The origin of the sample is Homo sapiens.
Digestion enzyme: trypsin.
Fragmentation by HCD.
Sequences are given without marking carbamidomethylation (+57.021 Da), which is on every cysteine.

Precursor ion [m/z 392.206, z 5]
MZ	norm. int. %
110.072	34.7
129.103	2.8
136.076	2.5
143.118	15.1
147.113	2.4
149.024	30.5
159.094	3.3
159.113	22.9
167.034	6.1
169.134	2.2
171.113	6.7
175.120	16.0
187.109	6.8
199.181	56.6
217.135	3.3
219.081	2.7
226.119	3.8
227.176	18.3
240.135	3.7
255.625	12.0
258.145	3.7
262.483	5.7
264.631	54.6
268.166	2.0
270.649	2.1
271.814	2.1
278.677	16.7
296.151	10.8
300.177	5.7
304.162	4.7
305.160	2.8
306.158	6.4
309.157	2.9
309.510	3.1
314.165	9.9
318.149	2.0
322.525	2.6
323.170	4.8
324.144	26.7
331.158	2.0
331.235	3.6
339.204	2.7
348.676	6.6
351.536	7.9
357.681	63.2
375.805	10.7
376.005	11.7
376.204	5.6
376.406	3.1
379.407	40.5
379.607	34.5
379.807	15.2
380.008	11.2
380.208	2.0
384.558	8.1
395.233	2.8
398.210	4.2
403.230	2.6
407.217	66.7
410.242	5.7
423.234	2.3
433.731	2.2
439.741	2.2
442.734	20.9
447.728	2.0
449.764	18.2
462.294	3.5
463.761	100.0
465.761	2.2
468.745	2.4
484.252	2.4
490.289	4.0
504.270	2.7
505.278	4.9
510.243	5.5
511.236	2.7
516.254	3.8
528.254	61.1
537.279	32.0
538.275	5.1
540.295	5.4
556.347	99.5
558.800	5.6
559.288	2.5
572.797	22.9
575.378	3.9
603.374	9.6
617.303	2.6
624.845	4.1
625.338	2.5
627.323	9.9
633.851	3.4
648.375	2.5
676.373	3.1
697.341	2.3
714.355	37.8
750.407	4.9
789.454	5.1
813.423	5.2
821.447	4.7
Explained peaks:
  175.12 y1 +R
  304.16 y2 +E
  528.25 y4 +HS
  264.63 y4 2+
  627.32 y5 +V
  314.17 y5 2+
  442.73 y8 2+ +AVS
  516.25 y9 2+ +M(ox)
  324.14 b2 +HW
  617.30 b4 +HR
  309.16 b4 2+
  714.36 b5 +P
  357.68 b5 2+
  813.42 b6 +V
  407.22 b6 2+
  271.81 b6 3+
  463.76 b7 2+ +L
  309.51 b7 3+
  537.28 b8 2+ +M(ox)
  572.80 b9 2+ +A
  510.24 y4-H2O
  255.63 y4-H2O 2+
  305.16 y5-H2O 2+
  433.73 y8-H2O 2+
  484.25 y9-CH4SO 2+
  348.68 b5-H2O 2+
  398.21 b6-H2O 2+
  296.15 a2
  379.41 prec-CH4SO 5+
  143.12 int. AV-CO
  159.11 int. VS-CO
  171.11 int. AV
  187.11 int. VS
  219.08 int. M(ox)A
  240.14 int. AVS-H2O
  258.15 int. AVS
  318.15 int. M(ox)AV
  423.23 int. VSVH
  490.29 int. HRPV
  110.07 Imm-H
  159.09 Imm-W
  379.61 prec-CH4SO 5+ isotope
  379.81 prec-CH4SO 5+ 2nd isotope
  380.01 prec-CH4SO 5+ 3rd isotope
Potential peptides:
  HWHRPVLM(ox)AVSVHSER (0.99)
PTMs: oxidation on M8
Monoisotopic mass: 1955.9901 Da
Share of listed intensity explained: 64%
Protein: Epithelial sodium channel subunit delta (SCNN1D, P51172)
Organism: Homo sapiens
Precursor neutral mass: 1955.994 Da